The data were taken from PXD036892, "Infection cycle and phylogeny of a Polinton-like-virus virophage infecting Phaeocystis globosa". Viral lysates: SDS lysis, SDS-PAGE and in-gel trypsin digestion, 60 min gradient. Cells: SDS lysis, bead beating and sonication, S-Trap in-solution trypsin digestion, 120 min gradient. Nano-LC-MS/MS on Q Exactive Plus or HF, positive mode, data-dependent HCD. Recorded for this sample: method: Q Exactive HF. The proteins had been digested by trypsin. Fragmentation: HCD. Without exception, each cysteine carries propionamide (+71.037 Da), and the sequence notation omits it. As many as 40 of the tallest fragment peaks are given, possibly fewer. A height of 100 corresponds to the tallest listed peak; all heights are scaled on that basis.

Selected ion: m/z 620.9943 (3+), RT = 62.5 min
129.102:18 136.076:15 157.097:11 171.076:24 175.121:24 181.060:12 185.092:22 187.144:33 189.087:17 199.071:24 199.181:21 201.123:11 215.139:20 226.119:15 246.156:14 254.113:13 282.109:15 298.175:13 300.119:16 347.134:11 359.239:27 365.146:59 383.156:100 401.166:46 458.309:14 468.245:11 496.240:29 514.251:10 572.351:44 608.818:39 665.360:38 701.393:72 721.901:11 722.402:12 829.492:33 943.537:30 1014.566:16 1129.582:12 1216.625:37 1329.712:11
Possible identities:
#1 ESTTIISDANKENVLAR, near certain
Calculated monoisotopic mass: 1859.9589 Da; Precursor mass error: +1.2 ppm; Intensity explained: 61%; Cleavages seen: 13 of 16; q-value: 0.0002; Measured neutral mass: 1859.961 Da; Residues the ladder does not order: E1-T4
Peak labels: y1 = 175.12, int TI-CO = 187.14, a2 = 189.09, b2-H2O = 199.07, int IS = 201.12, int TI = 215.14, y2 = 246.16, b3-H2O = 300.12, y3 = 359.24, b4-H2O = 401.17, y4 = 458.31, b5-H2O = 514.25, y5 = 572.35, y11^2 = 608.82, y12^2 = 665.36, y6 = 701.39, y13^2 = 721.90, y13^2 isotope = 722.40, y7 = 829.49, y8 = 943.54, y9 = 1014.57, y10 = 1129.58, y11 = 1216.63, y12 = 1329.71